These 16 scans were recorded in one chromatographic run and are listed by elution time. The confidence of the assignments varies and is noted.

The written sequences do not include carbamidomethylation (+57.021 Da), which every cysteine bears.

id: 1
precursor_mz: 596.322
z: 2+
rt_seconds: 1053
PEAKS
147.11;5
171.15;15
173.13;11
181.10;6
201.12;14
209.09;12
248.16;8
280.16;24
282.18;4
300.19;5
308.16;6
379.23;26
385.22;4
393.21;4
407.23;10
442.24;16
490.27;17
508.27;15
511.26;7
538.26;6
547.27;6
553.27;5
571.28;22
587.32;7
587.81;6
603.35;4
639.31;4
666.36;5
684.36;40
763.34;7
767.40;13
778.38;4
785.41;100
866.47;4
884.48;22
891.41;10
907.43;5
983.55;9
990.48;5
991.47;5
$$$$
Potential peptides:
- (pyro)-EPVVTLEGHTK, probability 0.75
- something else, probability 0.25
Precursor neutral mass: 1190.629 Da
Fragment matches: 147.11 is y1+ | 248.16 is y2+ | 385.22 is y3+ | 442.24 is y4+ | 571.28 is y5+ | 684.36 is y6+ | 785.41 is y7+ | 393.21 is y7++ | 884.48 is y8+ | 983.55 is y9+ | 209.09 is b2+ | 308.16 is b3+ | 407.23 is b4+ | 508.27 is b5+ | 553.27 is y5-H2O+ | 666.36 is y6-H2O+ | 767.40 is y7-H2O+ | 866.47 is y8-H2O+ | 490.27 is b5-H2O+ | 603.35 is b6-H2O+ | 181.10 is a2+ | 280.16 is a3+ | 379.23 is a4+ | 587.32 is precursor-H2O++ | 587.81 is precursor-NH3++ | 173.13 is internal VT-CO | 201.12 is internal VT | 282.18 is internal VVT-H2O | 300.19 is internal VVT

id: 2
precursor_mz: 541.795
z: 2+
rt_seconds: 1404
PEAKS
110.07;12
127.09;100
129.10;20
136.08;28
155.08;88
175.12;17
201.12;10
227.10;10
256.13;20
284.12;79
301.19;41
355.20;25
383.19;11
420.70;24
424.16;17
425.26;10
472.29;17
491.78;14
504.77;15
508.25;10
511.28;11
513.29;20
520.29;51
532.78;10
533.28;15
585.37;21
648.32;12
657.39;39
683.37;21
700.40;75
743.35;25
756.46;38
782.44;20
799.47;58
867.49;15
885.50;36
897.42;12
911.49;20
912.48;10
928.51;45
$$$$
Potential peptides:
- GPEVDIK(carb)GPK, probability 0.45
- GPEVDLK(carb)GPK, probability 0.45
The sequence fits with Ile and with Leu.
Precursor neutral mass: 1081.575 Da
Fragment matches (first sequence): 301.19 is y3+ | 472.29 is y4+ | 585.37 is y5+ | 700.40 is y6+ | 799.47 is y7+ | 928.51 is y8+ | 513.29 is y9++ | 155.08 is b2+ | 284.12 is b3+ | 383.19 is b4+ | 129.10 is y1-H2O+ | 683.37 is y6-NH3+ | 782.44 is y7-NH3+ | 911.49 is y8-NH3+ | 504.77 is y9-NH3++ | 127.09 is a2+ | 256.13 is a3+ | 355.20 is a4+ | 533.28 is precursor-NH3++ | 227.10 is internal PE

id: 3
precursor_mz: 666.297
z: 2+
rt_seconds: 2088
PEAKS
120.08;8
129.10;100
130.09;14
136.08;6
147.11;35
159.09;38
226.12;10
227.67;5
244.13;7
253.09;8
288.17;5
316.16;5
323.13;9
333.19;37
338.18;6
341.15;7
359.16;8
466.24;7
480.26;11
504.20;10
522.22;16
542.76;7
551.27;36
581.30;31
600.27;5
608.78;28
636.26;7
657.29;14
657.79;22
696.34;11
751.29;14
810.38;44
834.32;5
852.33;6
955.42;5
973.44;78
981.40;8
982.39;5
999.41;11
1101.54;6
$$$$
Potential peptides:
- DDKYNDTFWK, probability 0.99
Chemical formula: C61H82N14O20; Bonds covered: 9 of 9; Precursor neutral mass: 1330.579 Da; Order not shown by the fragments: none
Fragment matches: 147.11 is y1+ | 333.19 is y2+ | 480.26 is y3+ | 581.30 is y4+ | 696.34 is y5+ | 810.38 is y6+ | 973.44 is y7+ | 1101.54 is y8+ | 551.27 is y8++ | 608.78 is y9++ | 359.16 is b3+ | 522.22 is b4+ | 636.26 is b5+ | 751.29 is b6+ | 852.33 is b7+ | 999.41 is b8+ | 129.10 is y1-H2O+ | 130.09 is y1-NH3+ | 316.16 is y2-NH3+ | 955.42 is y7-H2O+ | 542.76 is y8-NH3++ | 600.27 is y9-NH3++ | 341.15 is b3-H2O+ | 504.20 is b4-H2O+ | 834.32 is b7-H2O+ | 981.40 is b8-H2O+ | 982.39 is b8-NH3+ | 657.29 is precursor-H2O++ | 657.79 is precursor-NH3++ | 244.13 is internal DK | 120.08 is imm. F | 136.08 is imm. Y | 159.09 is imm. W

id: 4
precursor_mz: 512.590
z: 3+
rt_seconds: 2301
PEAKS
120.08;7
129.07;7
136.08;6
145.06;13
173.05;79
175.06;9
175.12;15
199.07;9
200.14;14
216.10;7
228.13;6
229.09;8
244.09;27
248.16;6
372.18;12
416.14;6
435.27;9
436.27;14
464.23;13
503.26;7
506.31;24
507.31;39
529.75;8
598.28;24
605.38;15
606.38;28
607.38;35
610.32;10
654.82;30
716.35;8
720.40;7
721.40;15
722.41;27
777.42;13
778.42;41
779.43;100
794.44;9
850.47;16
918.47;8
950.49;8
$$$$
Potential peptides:
- NLLHVTDTGVGMTR and a sodium ion in place of a proton (+21.982 Da), position not fixed by the fragments, probability 0.40
- something else, probability 0.60
Precursor neutral mass: 1534.748 Da
Fragment matches: 175.12 is y1+ | 464.23 is y4+ | 529.75 is y10++ | 598.28 is y11++ | 654.82 is y12++ | 228.13 is b2+ | 200.14 is a2+

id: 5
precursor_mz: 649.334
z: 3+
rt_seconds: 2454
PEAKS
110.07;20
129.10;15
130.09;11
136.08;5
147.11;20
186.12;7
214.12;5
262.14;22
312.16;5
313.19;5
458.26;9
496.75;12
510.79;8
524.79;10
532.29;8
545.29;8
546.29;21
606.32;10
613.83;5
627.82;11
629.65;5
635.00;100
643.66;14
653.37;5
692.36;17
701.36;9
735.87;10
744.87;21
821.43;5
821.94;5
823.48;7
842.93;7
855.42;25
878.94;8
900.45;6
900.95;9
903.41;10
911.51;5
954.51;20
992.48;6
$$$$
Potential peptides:
- RPEK(carb)VIGMHYFSPVDK, probability 0.80
- (carb)-RPEKVIGMHYFSPVDK, probability 0.05
- something else, probability 0.15
Positional isomers that this scan does not fully resolve.
Precursor neutral mass: 1944.980 Da
Fragment matches (first sequence): 147.11 is y1+ | 262.14 is y2+ | 458.26 is y4+ | 545.29 is y5+ | 692.36 is y6+ | 855.42 is y7+ | 992.48 is y8+ | 496.75 is y8++ | 653.37 is b5+ | 823.48 is b7+ | 954.51 is b8+ | 546.29 is b9++ | 627.82 is b10++ | 701.36 is b11++ | 744.87 is b12++ | 842.93 is b14++ | 900.45 is b15++ | 129.10 is y1-H2O+ | 130.09 is y1-NH3+ | 735.87 is b12-H2O++ | 643.66 is precursor-NH3+++ | 312.16 is internal PVD | 110.07 is imm. H | 136.08 is imm. Y | 900.95 is b15++ isotope

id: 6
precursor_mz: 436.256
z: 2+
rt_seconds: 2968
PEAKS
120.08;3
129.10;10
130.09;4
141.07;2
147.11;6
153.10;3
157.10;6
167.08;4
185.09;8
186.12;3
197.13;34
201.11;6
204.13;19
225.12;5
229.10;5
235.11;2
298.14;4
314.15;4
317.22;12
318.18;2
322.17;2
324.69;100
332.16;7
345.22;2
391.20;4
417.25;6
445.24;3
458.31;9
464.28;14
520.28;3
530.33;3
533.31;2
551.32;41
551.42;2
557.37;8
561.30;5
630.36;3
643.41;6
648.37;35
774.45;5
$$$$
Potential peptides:
- PMILVGNK, probability 0.90
Chemical formula: C39H70N10O10S; Bonds covered: 6 of 7; Precursor neutral mass: 870.497 Da; Order not shown by the fragments: G6-N7
Fragment matches: 147.11 is y1+ | 318.18 is y3+ | 417.25 is y4+ | 530.33 is y5+ | 643.41 is y6+ | 774.45 is y7+ | 229.10 is b2+ | 129.10 is y1-H2O+ | 130.09 is y1-NH3+ | 201.11 is a2+

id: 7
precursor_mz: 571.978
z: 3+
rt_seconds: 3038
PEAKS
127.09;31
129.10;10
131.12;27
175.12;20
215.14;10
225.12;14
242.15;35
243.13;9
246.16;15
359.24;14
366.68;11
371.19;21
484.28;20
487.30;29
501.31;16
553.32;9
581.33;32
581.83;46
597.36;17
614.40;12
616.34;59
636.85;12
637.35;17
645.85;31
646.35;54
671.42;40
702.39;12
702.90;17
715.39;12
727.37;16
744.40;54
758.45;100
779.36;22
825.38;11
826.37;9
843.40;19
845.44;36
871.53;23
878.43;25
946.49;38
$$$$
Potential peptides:
- QATK(carb)DAGQISGLNVLR, probability 0.30
- (carb)-QATKDAGQISGLNVLR, probability 0.05
- something else, probability 0.65
Positional isomers that this scan does not fully resolve.
Precursor neutral mass: 1712.912 Da
Fragment matches (first sequence): 175.12 is y1+ | 501.31 is y4+ | 614.40 is y5+ | 671.42 is y6+ | 758.45 is y7+ | 871.53 is y8+ | 843.40 is b8+ | 825.38 is b8-H2O+ | 826.37 is b8-NH3+

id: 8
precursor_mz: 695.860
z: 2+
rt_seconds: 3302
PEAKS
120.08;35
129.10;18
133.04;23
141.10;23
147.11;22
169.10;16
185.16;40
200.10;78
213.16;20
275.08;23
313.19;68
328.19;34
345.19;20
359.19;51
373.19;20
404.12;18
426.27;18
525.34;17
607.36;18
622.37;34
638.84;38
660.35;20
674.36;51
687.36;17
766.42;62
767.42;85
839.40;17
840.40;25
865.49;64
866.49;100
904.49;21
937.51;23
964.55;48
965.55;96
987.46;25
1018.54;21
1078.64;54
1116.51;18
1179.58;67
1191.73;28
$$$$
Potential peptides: no reliable match
Precursor neutral mass: 1389.705 Da

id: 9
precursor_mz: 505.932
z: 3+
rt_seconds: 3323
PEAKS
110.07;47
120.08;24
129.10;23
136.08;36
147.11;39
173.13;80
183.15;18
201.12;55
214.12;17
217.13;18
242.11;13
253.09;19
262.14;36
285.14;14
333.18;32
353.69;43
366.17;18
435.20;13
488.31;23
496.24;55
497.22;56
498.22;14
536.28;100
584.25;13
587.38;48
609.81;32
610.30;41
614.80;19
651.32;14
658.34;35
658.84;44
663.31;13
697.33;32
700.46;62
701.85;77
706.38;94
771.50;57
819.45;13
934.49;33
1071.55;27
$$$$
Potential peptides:
- ISPFHDIPIYADK, probability 0.99
Chemical formula: C72H106N16O20; Bonds covered: 11 of 12; Precursor neutral mass: 1514.774 Da; Order not shown by the fragments: P8-I9
Fragment matches: 147.11 is y1+ | 262.14 is y2+ | 333.18 is y3+ | 496.24 is y4+ | 706.38 is y6+ | 353.69 is y6++ | 819.45 is y7+ | 934.49 is y8+ | 1071.55 is y9+ | 536.28 is y9++ | 609.81 is y10++ | 658.34 is y11++ | 701.85 is y12++ | 201.12 is b2+ | 697.33 is b6+ | 129.10 is y1-H2O+ | 173.13 is a2+ | 253.09 is internal HD | 285.14 is internal FH | 610.30 is internal PFHDI | 110.07 is imm. H | 120.08 is imm. F | 136.08 is imm. Y | 658.84 is y11++ isotope

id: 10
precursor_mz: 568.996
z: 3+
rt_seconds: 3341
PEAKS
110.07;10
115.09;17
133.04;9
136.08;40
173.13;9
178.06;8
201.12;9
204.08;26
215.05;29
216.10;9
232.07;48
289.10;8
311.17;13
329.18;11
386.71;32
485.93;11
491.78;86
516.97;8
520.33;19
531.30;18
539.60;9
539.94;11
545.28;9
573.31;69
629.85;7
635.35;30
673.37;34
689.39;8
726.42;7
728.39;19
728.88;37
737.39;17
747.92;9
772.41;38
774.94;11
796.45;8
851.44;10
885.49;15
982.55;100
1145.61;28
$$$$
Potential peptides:
- LPNLTHLNLSGNK(carb)LK, probability 0.25
- LPNLTHLNLSGNKLK(carb), probability 0.10
- something else, probability 0.65
Positional isomers that this scan does not fully resolve.
Precursor neutral mass: 1703.966 Da
Fragment matches (first sequence): 689.39 is y6+ | 747.92 is y13++ | 796.45 is y14++ | 531.30 is y14+++ | 885.49 is b8-H2O+ | 110.07 is imm. H

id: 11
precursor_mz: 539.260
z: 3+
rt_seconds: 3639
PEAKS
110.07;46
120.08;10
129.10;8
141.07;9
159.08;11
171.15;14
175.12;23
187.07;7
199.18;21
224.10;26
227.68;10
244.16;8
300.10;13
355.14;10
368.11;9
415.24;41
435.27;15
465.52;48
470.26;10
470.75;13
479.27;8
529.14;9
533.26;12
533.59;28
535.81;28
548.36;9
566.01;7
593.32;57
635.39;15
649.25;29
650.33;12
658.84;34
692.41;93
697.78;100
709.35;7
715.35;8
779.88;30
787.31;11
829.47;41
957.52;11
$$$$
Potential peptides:
- GE(-h2o)MMDLQHGSLFLR, probability 0.45
- something else, probability 0.55
Precursor neutral mass: 1614.758 Da
Fragment matches: 175.12 is y1+ | 435.27 is y3+ | 548.36 is y4+ | 635.39 is y5+ | 692.41 is y6+ | 829.47 is y7+ | 415.24 is y7++ | 957.52 is y8+ | 479.27 is y8++ | 535.81 is y9++ | 593.32 is y10++ | 658.84 is y11++ | 779.88 is y13++ | 300.10 is b3+ | 787.31 is b7+ | 470.26 is y8-H2O++ | 470.75 is y8-NH3++ | 650.33 is y11-NH3++ | 715.35 is y12-H2O++ | 141.07 is a2+ | 533.26 is precursor-H2O+++ | 533.59 is precursor-NH3+++ | 110.07 is imm. H | 120.08 is imm. F

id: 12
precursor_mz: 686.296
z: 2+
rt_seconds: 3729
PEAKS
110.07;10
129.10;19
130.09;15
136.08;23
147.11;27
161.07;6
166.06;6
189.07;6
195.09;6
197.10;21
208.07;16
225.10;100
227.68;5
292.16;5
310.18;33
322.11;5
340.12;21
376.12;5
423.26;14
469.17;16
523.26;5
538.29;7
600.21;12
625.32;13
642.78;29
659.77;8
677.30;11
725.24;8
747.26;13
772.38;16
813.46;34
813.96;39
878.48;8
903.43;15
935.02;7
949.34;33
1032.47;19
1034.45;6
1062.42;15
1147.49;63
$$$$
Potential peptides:
- SHDEMFSDIYK, probability 0.99
Chemical formula: C60H86N14O21S; Bonds covered: 10 of 10; Precursor neutral mass: 1370.577 Da; Order not shown by the fragments: none
Fragment matches: 147.11 is y1+ | 310.18 is y2+ | 423.26 is y3+ | 538.29 is y4+ | 625.32 is y5+ | 772.38 is y6+ | 903.43 is y7+ | 1032.47 is y8+ | 1147.49 is y9+ | 642.78 is y10++ | 225.10 is b2+ | 340.12 is b3+ | 469.17 is b4+ | 600.21 is b5+ | 949.34 is b8+ | 1062.42 is b9+ | 129.10 is y1-H2O+ | 130.09 is y1-NH3+ | 292.16 is y2-H2O+ | 322.11 is b3-H2O+ | 197.10 is a2+ | 677.30 is precursor-H2O++ | 376.12 is internal DEM | 110.07 is imm. H | 136.08 is imm. Y

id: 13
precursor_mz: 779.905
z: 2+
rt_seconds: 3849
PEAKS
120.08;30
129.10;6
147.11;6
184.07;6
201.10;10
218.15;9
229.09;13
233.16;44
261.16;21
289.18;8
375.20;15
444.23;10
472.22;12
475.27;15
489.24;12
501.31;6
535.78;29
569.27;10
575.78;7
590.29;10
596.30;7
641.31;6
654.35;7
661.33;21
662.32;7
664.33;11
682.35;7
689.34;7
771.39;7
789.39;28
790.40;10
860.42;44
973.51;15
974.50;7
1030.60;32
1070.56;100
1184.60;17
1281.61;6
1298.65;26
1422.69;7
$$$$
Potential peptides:
- FINNPLAQADWAAK, probability 0.99
Chemical formula: C72H107N19O20; Bonds covered: 12 of 13; Precursor neutral mass: 1557.795 Da; Order not shown by the fragments: F1-I2
Fragment matches: 147.11 is y1+ | 218.15 is y2+ | 289.18 is y3+ | 475.27 is y4+ | 590.29 is y5+ | 661.33 is y6+ | 789.39 is y7+ | 860.42 is y8+ | 973.51 is y9+ | 1070.56 is y10+ | 535.78 is y10++ | 1184.60 is y11+ | 1298.65 is y12+ | 261.16 is b2+ | 375.20 is b3+ | 489.24 is b4+ | 129.10 is y1-H2O+ | 1281.61 is y12-NH3+ | 641.31 is y12-NH3++ | 472.22 is b4-NH3+ | 569.27 is b5-NH3+ | 682.35 is b6-NH3+ | 233.16 is a2+ | 771.39 is precursor-NH3++ | 201.10 is internal NN-CO | 229.09 is internal NN | 596.30 is internal PLAQAD | 120.08 is imm. F

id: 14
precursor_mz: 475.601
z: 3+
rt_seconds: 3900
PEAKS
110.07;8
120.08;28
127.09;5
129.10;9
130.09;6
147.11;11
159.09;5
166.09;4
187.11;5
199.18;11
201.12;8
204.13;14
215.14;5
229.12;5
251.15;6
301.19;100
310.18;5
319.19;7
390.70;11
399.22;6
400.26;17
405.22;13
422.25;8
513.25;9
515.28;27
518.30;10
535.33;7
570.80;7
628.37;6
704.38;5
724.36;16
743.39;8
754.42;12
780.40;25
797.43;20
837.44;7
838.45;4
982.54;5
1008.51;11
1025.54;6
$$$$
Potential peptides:
- K(carb)IHLFDIDVPGK, probability 0.60
- (carb)-KIHLFDIDVPGK, probability 0.30
Positional isomers that this scan does not fully resolve.
Precursor neutral mass: 1423.781 Da
Fragment matches (first sequence): 147.11 is y1+ | 204.13 is y2+ | 301.19 is y3+ | 400.26 is y4+ | 515.28 is y5+ | 628.37 is y6+ | 743.39 is y7+ | 570.80 is y10++ | 422.25 is b3+ | 535.33 is b4+ | 797.43 is b6+ | 399.22 is b6++ | 1025.54 is b8+ | 129.10 is y1-H2O+ | 130.09 is y1-NH3+ | 187.11 is y2-NH3+ | 405.22 is b3-NH3+ | 518.30 is b4-NH3+ | 780.40 is b6-NH3+ | 390.70 is b6-NH3++ | 1008.51 is b8-NH3+ | 201.12 is internal DI-CO | 229.12 is internal DI | 251.15 is internal IH | 513.25 is internal HLFD | 110.07 is imm. H | 120.08 is imm. F

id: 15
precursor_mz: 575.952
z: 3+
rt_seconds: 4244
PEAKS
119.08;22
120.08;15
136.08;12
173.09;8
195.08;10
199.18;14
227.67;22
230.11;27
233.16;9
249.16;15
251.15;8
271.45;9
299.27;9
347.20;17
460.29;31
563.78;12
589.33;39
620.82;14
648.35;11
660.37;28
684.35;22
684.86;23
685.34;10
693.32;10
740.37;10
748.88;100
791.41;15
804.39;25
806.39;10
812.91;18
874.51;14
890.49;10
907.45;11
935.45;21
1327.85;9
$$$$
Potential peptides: unknown
Precursor neutral mass: 1724.834 Da

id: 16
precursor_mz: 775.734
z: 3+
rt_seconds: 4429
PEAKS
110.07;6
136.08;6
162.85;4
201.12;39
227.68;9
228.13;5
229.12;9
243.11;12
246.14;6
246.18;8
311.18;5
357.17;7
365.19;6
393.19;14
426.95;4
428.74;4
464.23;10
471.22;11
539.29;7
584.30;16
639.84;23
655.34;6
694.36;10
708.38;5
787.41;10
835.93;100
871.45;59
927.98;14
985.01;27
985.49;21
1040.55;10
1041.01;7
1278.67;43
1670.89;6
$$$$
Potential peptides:
- DLQNLAPGTHPPFITFNSEVK, probability 0.90
Chemical formula: C106H161N27O32; Bonds covered: 9 of 20; Precursor neutral mass: 2324.180 Da; Order not shown by the fragments: D1-L2, G8-T9, P11-E19, V20-K21
Fragment matches: 246.18 is y2+ | 1278.67 is y11+ | 639.84 is y11++ | 708.38 is y12++ | 787.41 is y14++ | 835.93 is y15++ | 871.45 is y16++ | 927.98 is y17++ | 985.01 is y18++ | 229.12 is b2+ | 357.17 is b3+ | 471.22 is b4+ | 584.30 is b5+ | 655.34 is b6+ | 201.12 is a2+ | 228.13 is internal NL | 243.11 is internal QN | 393.19 is internal PGTH | 110.07 is imm. H

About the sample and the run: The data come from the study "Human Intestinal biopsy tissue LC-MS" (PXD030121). Sample origin: Homo sapiens. Sample conditions: material: colon biopsy tissue; clinical group: severe ulcerative colitis; treatment: none (no infliximab history). Proteins were digested with trypsin. Data were collected with HCD fragmentation on Orbitrap Exploris 480.